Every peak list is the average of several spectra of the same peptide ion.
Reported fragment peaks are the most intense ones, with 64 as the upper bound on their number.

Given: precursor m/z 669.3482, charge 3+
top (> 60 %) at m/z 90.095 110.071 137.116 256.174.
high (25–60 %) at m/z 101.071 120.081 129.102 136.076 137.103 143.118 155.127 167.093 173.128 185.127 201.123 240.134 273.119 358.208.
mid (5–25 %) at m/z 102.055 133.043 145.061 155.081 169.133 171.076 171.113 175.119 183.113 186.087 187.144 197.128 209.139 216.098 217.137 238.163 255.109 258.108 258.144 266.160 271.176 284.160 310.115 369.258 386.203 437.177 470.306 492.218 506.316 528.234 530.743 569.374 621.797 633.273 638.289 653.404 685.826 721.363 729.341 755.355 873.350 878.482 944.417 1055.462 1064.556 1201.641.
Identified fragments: [(201.123, "b2+"), (258.144, "b3+"), (386.203, "b5+"), (129.102, "y1-H2O+"), (183.113, "b2-H2O+"), (240.134, "b3-H2O+"), (173.128, "a2+"), (358.208, "a5+"), (101.071, "imm(Q)"), (102.055, "imm(E)"), (110.071, "imm(H)")]
Call: ISGAGIQESH(cam)VH(cam)DVTITK
Probability: 0.30
Other contenders: ISGAGIQESHVH(cam)D(cam)VTITK - 0.10; ISGAGIQESH(cam)VHD(cam)VTITK - 0.05; ISGAGIQE(cam)SHVH(cam)DVTITK - 0.05

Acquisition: Organism of origin: Escherichia coli. Peptides were fragmented with HCD.